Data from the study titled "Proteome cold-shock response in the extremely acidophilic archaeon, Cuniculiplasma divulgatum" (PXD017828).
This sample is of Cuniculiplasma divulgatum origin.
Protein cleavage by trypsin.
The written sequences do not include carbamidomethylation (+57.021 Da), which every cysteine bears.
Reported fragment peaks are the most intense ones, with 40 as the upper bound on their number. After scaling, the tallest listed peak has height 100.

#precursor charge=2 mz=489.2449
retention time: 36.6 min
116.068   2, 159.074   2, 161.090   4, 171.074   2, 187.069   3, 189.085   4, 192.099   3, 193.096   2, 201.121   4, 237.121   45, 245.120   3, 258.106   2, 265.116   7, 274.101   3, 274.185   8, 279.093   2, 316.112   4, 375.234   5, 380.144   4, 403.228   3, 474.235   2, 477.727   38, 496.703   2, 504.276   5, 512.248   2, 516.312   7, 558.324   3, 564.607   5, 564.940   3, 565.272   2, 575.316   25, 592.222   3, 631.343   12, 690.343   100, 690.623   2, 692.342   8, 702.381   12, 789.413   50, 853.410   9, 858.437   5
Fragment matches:
  789.413 y7
  702.381 y6
  631.343 y5
  274.185 y2
  516.312 y4
  161.090 a2
  189.085 b2
  403.228 y3
  274.101 SAD internal
  171.074 b2-H2O
  258.106 b3-H2O
Best candidate: STSADIEVR
Confidence in the match: highly likely
Elemental formula: C39H68N12O17
Precursor error: -7.5 ppm
Share of listed intensity explained: 26%
From protein: FeS assembly protein SufD (CPM_0642, A0A1N5TRT7)
Taxon: Cuniculiplasma divulgatum
Residues whose order the peaks leave open: S1-T2, V8-R9